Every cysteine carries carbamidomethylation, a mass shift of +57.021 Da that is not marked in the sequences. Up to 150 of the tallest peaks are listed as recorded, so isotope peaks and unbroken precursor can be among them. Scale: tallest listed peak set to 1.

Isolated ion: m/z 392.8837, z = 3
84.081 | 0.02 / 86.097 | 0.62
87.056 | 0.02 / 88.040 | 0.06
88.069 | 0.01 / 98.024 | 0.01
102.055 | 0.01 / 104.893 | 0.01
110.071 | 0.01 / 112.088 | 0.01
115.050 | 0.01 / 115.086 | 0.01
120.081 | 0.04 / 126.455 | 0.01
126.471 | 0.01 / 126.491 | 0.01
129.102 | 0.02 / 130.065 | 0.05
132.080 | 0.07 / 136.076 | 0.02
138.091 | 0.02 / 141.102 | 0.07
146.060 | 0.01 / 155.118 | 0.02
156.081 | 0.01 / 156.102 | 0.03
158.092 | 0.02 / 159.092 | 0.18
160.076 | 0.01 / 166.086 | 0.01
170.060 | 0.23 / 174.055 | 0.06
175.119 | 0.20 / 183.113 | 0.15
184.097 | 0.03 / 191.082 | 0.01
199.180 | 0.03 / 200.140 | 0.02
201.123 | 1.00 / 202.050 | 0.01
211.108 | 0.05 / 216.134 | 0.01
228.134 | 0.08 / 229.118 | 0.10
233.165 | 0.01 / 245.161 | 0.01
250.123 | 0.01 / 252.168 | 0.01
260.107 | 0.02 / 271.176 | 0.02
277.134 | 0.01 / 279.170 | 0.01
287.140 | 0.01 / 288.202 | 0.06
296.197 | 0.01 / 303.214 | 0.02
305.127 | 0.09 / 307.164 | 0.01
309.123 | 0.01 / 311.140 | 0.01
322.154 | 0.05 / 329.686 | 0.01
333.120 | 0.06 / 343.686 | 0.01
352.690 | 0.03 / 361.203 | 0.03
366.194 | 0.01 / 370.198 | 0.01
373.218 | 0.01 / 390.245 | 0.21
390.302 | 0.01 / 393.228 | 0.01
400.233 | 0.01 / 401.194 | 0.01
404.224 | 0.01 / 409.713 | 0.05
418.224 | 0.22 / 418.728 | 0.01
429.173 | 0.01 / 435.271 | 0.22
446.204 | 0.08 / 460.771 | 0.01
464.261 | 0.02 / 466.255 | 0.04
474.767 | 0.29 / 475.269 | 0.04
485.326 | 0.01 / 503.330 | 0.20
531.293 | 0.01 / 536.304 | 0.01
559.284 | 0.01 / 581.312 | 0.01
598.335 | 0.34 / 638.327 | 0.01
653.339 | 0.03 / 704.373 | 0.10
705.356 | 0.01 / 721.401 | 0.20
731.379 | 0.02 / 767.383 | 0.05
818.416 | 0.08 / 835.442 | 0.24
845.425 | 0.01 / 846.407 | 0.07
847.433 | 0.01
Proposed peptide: DLLNW[+31.9898]LSKR - fairly confident
Calculated monoisotopic mass: 1175.6299 Da
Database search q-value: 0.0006
Source protein: beta-glucosidase (SMACR_02293, A0A8S8ZHS7)
Position in protein: 359-367
Measured neutral mass: 1175.629 Da
Residues whose order the peaks leave open: D1-L2
Marked peaks: 84.081 [imm. K-NH3] | 86.097 [imm. L/I] | 87.056 [imm. N] | 88.040 [a1] | 112.088 [imm. R-NH3] | 158.092 [y1-NH3] | 159.092 [imm. W] | 175.119 [y1] | 200.140 [internal-LN-CO] | 201.123 [a2] | 211.108 [b2-H2O] | 216.134 [internal-SK] | 228.134 [internal-LN] | 229.118 [b2] | 252.168 [y4 2+] | 303.214 [y2] | 333.120 [internal-NW[+31.9898]] | 352.690 [y5-NH3 2+] | 361.203 [y5 2+] | 373.218 [y3-NH3] | 390.245 [y3] | 409.713 [y6-NH3 2+] | 418.224 [y6 2+] | 418.728 [y6 2+ isotope] | 446.204 [internal-LNW[+31.9898]] | 466.255 [y7-NH3 2+] | 474.767 [y7 2+] | 475.269 [y7 2+ isotope] | 503.330 [y4] | 559.284 [internal-LLNW[+31.9898]] | 704.373 [y5-NH3] | 721.401 [y5] | 818.416 [y6-NH3] | 835.442 [y6]

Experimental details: The analysed material came from Sordaria macrospora. Experimental condition: strain: R19027 (wild type); genotype: wild type; genome: PRJNA391581; material: mycelium; time: 7 days; medium: BMM liquid medium; method: trypsin digestion, pH 8. Digestion was done with trypsin.